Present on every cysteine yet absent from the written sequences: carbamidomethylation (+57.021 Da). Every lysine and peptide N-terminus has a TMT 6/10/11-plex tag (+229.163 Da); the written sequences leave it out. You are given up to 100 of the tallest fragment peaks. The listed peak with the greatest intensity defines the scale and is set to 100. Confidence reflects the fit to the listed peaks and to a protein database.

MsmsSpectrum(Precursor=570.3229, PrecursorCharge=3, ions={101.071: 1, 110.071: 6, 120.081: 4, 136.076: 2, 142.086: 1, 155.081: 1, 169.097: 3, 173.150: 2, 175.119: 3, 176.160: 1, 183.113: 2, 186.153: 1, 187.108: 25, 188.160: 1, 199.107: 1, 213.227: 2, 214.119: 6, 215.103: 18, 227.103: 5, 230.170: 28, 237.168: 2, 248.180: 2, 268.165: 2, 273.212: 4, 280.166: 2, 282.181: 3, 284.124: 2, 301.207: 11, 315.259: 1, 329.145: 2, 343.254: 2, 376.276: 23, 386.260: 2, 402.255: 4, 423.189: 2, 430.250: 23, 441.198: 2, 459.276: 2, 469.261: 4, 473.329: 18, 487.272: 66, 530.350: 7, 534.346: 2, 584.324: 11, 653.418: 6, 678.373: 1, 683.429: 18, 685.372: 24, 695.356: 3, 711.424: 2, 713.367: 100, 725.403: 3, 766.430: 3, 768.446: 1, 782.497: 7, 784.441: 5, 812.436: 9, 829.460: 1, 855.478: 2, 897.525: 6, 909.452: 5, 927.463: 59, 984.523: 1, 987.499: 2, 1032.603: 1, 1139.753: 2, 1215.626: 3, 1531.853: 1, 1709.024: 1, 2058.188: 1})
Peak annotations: 713.367 = b5 | 487.272 = b3 | 927.463 = b7 | 230.170 = intact tag | 187.108 = int VD-CO | 685.372 = a5 | 430.250 = b2 | 376.276 = y1 | 683.429 = y4 | 215.103 = int VD | 473.329 = y2 | 301.207 = b1 | 584.324 = b4 | 812.436 = b6 | 782.497 = y5 | 897.525 = y6 | 784.441 = a6 | 227.103 = int PE | 909.452 = b7-H2O | 469.261 = b3-H2O | 273.212 = a1 | 402.255 = a2 | 695.356 = b5-H2O | 284.124 = int EGP | 441.198 = int PEVD | 459.276 = a3 | 237.168 = y2²⁺ | 155.081 = int GP | 199.107 = int PE-CO
Sequence: AEGPEVDVN(-17.03)LPK, 0.75; or none of these, 0.25

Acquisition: The sample was taken from Homo sapiens. Pilot study mapping proteome and phosphoproteome changes in Barrett's esophagus lesions versus paired adjacent normal squamous tissue and biopsies from non-Barrett's patients. Two cohorts of ten biopsies each (discovery, deeply fractionated; validation, shallow) were TMT-multiplexed, with phosphopeptide enrichment. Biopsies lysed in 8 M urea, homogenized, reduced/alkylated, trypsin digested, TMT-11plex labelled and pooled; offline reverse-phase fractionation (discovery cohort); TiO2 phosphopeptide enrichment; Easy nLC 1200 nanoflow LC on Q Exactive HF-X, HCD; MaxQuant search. Recorded for this sample: material: esophageal biopsy; multiplexed: Barrett's esophagus, paired adjacent normal and non-Barrett's control biopsies. The peptides result from digestion with trypsin. Spectra from Q Exactive HF-X. Peaks come from MaxQuant's processed lists, in which most multiply charged fragments are given as 1+.